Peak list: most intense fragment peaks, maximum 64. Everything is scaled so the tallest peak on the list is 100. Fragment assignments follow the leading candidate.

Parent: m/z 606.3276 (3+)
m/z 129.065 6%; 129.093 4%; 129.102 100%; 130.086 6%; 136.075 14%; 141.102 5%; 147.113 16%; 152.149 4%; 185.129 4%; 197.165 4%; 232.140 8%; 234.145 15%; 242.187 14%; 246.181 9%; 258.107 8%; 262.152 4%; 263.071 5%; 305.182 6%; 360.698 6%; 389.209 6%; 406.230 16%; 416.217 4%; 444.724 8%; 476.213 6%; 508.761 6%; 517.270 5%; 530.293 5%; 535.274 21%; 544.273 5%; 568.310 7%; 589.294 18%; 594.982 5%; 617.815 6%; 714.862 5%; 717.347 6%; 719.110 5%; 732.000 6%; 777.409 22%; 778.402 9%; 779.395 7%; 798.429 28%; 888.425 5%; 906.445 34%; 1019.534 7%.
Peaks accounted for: y1 +K 147.113, y2 +S 234.145, y3 +A 305.182, y4 +T 406.230, y5 +E 535.274, y6 +K[+114.0429] 777.409, y6^2 389.209, y7 +E 906.445, y8 +L 1019.534, b2 +LK 242.187, b7 798.429, y1-H2O 129.102, y1-NH3 130.086, y7-H2O^2 444.724, y12-H2O^2 714.862, y13-H2O^2 779.395, internal AL 185.129, internal EQ 258.107, internal K[+114.0429]ETA 544.273
Best candidate: LKEQLDALEK[+114.0429]ETASK, 99%
Formula: C77H133N21O29
Calculated mass: 1815.9578 Da
Precursor mass error: +1.7 ppm
Share of listed intensity explained: 67%
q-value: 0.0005
Residues the ladder does not order: L1-K2, E3-A7

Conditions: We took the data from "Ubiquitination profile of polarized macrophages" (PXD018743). The material is from Mus musculus. Conditions of this sample: material: macrophages; treatment: vehicle (PBS); extract: K-ε-GG ubiquitin remnant peptide enrichment. Proteolysis was carried out with trypsin. Acquisition: HCD on Q Exactive.